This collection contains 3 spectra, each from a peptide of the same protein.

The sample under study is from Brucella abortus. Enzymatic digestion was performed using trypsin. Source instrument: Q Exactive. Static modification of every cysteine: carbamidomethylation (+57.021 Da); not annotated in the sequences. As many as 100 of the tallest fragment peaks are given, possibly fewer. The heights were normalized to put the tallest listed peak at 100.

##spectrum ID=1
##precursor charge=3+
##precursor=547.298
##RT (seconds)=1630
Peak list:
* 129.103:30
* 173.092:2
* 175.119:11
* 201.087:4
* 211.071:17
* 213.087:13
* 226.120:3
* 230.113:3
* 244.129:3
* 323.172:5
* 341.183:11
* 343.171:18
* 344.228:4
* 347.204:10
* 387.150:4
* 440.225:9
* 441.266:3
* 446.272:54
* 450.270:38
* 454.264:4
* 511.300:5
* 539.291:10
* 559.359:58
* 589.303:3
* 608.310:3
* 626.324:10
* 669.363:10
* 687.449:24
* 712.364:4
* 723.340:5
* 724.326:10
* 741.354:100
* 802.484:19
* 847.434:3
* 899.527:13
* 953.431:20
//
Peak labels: 175.12 (y1+); 347.20 (y3+); 446.27 (y4+); 559.36 (y5+); 687.45 (y6+); 344.23 (y6++); 802.48 (y7+); 899.53 (y8+); 450.27 (y8++); 343.17 (b3+); 440.23 (b4+); 539.29 (b5+); 626.32 (b6+); 741.35 (b7+); 953.43 (b9+); 441.27 (y8-H2O++); 608.31 (b6-H2O+); 723.34 (b7-H2O+); 724.33 (b7-NH3+); 589.30 (b11-NH3++); 511.30 (a5+); 173.09 (internal TA); 213.09 (internal DP); 244.13 (internal DK); 341.18 (internal PDK); 454.26 (internal PDKI)
Best candidate: RGEPVSDPDKIVTAR 0.99

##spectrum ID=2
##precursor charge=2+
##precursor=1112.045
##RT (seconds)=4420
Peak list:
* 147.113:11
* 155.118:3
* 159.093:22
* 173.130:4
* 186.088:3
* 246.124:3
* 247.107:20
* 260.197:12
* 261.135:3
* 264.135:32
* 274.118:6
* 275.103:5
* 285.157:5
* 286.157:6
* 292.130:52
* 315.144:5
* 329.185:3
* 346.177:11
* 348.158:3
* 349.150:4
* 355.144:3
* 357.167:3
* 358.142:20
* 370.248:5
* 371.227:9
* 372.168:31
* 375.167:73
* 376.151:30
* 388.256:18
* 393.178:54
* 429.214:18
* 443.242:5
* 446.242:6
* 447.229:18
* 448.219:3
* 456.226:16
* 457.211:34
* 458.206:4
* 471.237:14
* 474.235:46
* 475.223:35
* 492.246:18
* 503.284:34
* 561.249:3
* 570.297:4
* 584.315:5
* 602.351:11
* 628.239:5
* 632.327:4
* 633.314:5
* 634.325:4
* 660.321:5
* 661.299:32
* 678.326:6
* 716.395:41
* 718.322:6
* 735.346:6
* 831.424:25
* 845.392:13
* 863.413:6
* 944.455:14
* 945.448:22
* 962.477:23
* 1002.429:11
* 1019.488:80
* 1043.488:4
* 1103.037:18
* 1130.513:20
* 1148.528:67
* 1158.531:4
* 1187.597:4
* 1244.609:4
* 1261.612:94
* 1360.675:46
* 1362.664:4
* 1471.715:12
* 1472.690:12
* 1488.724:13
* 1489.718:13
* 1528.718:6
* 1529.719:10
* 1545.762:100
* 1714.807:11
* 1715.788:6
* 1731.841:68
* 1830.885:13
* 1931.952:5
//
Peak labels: 147.11 (y1+); 260.20 (y2+); 388.26 (y3+); 503.28 (y4+); 602.35 (y5+); 716.40 (y6+); 831.42 (y7+); 1019.49 (y9+); 1148.53 (y10+); 1360.68 (y12+); 1545.76 (y14+); 1731.84 (y15+); 1931.95 (y17+); 292.13 (b2+); 393.18 (b3+); 492.25 (b4+); 678.33 (b5+); 735.35 (b6+); 863.41 (b7+); 962.48 (b8+); 370.25 (y3-H2O+); 371.23 (y3-NH3+); 1130.51 (y10-H2O+); 1471.72 (y13-NH3+); 1714.81 (y15-NH3+); 274.12 (b2-H2O+); 275.10 (b2-NH3+); 375.17 (b3-H2O+); 376.15 (b3-NH3+); 474.24 (b4-H2O+); 475.22 (b4-NH3+); 660.32 (b5-H2O+); 661.30 (b5-NH3+); 718.32 (b6-NH3+); 845.39 (b7-H2O+); 944.46 (b8-H2O+); 945.45 (b8-NH3+); 264.14 (a2+); 1103.04 (p-H2O++); 186.09 (internal GQ); 285.16 (internal GQV); 286.16 (internal VW); 372.17 (internal WGQ); 471.24 (internal VWGQ); 159.09 (W immonium)
Best candidate: QYTVWGQVIEGMDNVDQIK 0.90 / QYTVWGQVIEMGDNVDQIK 0.05

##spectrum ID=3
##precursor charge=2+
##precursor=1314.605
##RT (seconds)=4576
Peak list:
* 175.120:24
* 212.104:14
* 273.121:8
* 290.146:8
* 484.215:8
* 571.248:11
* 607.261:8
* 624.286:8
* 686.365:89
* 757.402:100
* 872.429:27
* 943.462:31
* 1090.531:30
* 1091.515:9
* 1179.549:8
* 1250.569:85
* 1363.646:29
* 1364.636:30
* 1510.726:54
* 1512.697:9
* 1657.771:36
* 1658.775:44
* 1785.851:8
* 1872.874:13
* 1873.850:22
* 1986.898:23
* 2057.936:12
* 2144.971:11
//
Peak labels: 175.12 (y1+); 290.15 (y2+); 686.37 (y5+); 757.40 (y6+); 872.43 (y7+); 943.46 (y8+); 1090.53 (y9+); 1250.57 (y10+); 1363.65 (y11+); 1510.73 (y12+); 1657.77 (y13+); 1785.85 (y14+); 1872.87 (y15+); 1986.90 (y16+); 2057.94 (y17+); 2144.97 (y18+); 273.12 (b3+); 484.22 (b5+); 571.25 (b6+); 624.29 (b7-H2O+); 212.10 (internal NP); 1658.78 (y13+ isotope)
Best candidate: SANPNSANSQFFICFADAPWLDR 0.99

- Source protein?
  Peptidyl-prolyl cis-trans isomerase (BruAb1_1099, Q57D44).

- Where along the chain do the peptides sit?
  SANPNSANSQFFICFADAPWLDR (107-129), QYTVWGQVIEGMDNVDQIK (130-148), RGEPVSDPDKIVTAR (149-163).

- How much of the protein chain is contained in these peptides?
  Of 168 residues, they cover 57 (34%).